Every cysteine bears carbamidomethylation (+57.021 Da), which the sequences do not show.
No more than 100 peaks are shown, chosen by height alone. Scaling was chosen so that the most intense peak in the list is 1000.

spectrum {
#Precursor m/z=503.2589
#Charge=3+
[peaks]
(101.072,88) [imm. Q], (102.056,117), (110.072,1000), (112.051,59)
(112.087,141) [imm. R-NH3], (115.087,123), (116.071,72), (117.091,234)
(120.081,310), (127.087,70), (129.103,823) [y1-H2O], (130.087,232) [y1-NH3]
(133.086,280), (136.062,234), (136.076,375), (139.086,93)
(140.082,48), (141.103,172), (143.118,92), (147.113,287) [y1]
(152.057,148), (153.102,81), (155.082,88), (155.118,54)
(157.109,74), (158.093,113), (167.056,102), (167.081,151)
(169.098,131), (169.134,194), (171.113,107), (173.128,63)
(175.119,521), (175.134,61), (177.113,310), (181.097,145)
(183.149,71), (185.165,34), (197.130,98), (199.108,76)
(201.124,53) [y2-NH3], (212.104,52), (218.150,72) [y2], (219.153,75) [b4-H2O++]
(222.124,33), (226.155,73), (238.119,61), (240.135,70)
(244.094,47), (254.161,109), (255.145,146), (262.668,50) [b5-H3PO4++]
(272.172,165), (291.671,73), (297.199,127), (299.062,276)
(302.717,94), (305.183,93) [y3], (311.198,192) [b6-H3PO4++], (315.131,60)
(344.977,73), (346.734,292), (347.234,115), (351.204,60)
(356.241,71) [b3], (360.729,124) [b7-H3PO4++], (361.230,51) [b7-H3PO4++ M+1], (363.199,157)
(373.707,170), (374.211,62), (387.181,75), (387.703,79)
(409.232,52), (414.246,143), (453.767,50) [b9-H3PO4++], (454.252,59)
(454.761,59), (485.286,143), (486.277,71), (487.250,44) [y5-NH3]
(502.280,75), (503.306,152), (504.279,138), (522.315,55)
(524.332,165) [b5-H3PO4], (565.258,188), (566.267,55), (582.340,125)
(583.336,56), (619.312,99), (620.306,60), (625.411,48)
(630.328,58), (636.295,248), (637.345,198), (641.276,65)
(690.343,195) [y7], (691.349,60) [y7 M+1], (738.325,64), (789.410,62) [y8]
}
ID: RAKVS[Phospho]PVADQASAK, 90%
Chemical formula: C60H107N20O23P
Error: -0.5 ppm
Matched intensity: 22%
Bond coverage: 6 of 13
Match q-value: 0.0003
Protein match: Bromodomain protein-3 (bdp-3, V5IPQ4)
Residues: 380-393

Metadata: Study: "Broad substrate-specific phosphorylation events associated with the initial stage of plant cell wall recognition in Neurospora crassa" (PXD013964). Sample organism: Neurospora crassa. Sample conditions: strain: FGSC 2489; genotype: wild type; medium: Vogel's salts, pre-grown on 2% sucrose; treatment: D-glucose; dose: 2 mM; time: 2 minute; extract: IMAC phosphopeptide enrichment. The proteins had been digested by trypsin. The instrument in this experiment was Q Exactive.